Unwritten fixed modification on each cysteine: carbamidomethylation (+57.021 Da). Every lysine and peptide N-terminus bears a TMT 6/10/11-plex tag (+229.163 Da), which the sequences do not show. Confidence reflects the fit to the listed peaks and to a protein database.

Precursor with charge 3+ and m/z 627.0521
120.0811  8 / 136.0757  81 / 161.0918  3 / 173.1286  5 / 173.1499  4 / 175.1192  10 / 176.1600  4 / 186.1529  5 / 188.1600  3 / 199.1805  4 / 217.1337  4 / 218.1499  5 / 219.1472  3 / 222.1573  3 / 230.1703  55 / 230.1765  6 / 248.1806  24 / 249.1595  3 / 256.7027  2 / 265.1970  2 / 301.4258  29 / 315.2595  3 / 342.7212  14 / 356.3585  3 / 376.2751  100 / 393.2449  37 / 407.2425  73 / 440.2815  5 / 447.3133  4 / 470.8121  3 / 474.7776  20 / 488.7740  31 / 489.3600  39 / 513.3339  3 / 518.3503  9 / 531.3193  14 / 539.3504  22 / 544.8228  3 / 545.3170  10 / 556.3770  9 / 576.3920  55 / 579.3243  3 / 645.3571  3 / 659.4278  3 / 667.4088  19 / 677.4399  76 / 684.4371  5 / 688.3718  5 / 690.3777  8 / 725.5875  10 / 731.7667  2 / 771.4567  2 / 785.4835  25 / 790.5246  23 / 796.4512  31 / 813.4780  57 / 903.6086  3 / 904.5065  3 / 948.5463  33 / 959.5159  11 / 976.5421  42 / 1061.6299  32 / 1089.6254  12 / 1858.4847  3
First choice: RAVQEYIITSIK
Probability: 0.99
Mods: only the fixed ones; Elemental formula: C80[13C]8H149N19[15N]2O23; Theoretical neutral mass: 1878.1344 Da; Intensity explained: 76%; Observed mass: 1878.134 Da
Assigned peaks:
- y1, 376.2751
- y2, 489.3600
- y3, 576.3920
- y4, 677.4399
- y5, 790.5246
- y6, 903.6086
- b3, 556.3770
- b4, 684.4371
- b4++, 342.7212
- b5, 813.4780
- b5++, 407.2425
- b6, 976.5421
- b6++, 488.7740
- b7, 1089.6254
- b7++, 545.3170
- y4-H2O, 659.4278
- b2-NH3, 440.2815
- b3-NH3, 539.3504
- b4-NH3, 667.4088
- b5-NH3, 796.4512
- b6-NH3, 959.5159
- a5, 785.4835
- a6, 948.5463
- a7, 1061.6299
- Y immonium, 136.0757
- intact tag, 230.1703

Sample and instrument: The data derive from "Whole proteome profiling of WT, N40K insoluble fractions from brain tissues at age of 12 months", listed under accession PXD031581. The biological material was derived from Mus musculus. Experimental condition: run type: fraction series; material: hippocampus; time: 12 months of age; extract: RIPA-insoluble fraction (8 M urea, 2% SDS); tmt mix: wild type and N40K transgenic; fraction: 28. The proteins were cleaved with trypsin. The mass spectrometer used was Q Exactive HF, with HCD as the fragmentation method.